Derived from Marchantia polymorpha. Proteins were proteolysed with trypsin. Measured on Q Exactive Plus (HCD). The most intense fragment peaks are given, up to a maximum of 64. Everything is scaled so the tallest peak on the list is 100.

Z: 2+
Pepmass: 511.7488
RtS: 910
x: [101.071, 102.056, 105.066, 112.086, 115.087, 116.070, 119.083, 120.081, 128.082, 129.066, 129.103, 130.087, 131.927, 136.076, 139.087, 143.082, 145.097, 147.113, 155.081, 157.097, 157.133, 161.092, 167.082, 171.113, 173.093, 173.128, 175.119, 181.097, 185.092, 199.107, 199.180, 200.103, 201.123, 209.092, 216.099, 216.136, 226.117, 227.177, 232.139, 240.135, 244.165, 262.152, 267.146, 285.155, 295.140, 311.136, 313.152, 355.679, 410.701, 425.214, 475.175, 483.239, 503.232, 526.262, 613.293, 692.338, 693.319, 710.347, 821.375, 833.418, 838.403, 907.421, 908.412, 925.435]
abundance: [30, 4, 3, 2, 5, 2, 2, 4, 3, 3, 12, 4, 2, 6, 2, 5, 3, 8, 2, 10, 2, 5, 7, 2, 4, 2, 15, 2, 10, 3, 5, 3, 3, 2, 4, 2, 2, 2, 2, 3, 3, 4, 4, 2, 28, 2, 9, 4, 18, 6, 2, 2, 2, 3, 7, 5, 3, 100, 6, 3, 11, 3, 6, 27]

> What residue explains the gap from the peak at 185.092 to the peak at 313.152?
The spacing of 128.060 matches glutamine (Q), whose residue mass is 128.059.

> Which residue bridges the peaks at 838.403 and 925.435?
A residue mass of 87.032, that of serine (S), matches the observed gap of 87.032.

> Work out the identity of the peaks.
175.12 is y_1, 262.15 is y_2, 425.21 is y_3, 526.26 is y_4, 613.29 is y_5, 710.35 is y_6, 355.68 is y_6(2+), 838.40 is y_7, 925.44 is y_8, 185.09 is b_2, 313.15 is b_3, 692.34 is y_6-18, 693.32 is y_6-17, 821.38 is y_7-17, 410.70 is y_7-18(2+), 907.42 is y_8-18, 908.41 is y_8-17, 167.08 is b_2-18, 295.14 is b_3-18, 157.10 is a_2, 285.16 is a_3, 503.23 is precursor-17(2+), 216.10 is SQ internal, 226.12 is QP internal, 101.07 is Imm-Q, 112.09 is Imm-R-17, 136.08 is Imm-Y

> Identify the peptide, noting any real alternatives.
PSQPSTYSR
Estimated confidence: 0.99

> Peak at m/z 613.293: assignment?
m/z 613.293: y_5, the last 5 residues (STYSR), charge 1+.

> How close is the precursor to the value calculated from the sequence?
The theoretical m/z is 511.7487, which gives an error of +0.2 ppm.